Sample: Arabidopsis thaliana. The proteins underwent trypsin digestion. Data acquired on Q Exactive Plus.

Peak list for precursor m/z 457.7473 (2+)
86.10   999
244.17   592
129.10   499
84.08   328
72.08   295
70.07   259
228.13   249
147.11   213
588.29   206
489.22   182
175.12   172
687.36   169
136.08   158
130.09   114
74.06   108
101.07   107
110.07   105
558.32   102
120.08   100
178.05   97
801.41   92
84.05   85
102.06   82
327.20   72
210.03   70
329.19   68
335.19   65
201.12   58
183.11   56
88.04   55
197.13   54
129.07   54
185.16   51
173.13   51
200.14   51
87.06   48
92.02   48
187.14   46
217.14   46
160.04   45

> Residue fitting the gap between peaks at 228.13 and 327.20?
With a residue mass of 99.07, valine (V) matches the gap of 99.07.

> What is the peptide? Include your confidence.
INVVC[Carbamidomethyl]PGR, almost certain, 99%

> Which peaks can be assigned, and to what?
70.07 P immonium | 72.08 V immonium | 86.10 L/I immonium | 87.06 N immonium | 175.12 y1 | 200.14 a2 | 228.13 b2 | 327.20 b3 | 329.19 y3 | 489.22 y4 | 588.29 y5 | 687.36 y6 | 801.41 y7

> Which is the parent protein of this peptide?
5'-methylthioadenosine nucleosidase (MTN1, Q9T0I8), residues 74 to 81; it is shared, with other genes numbering 1.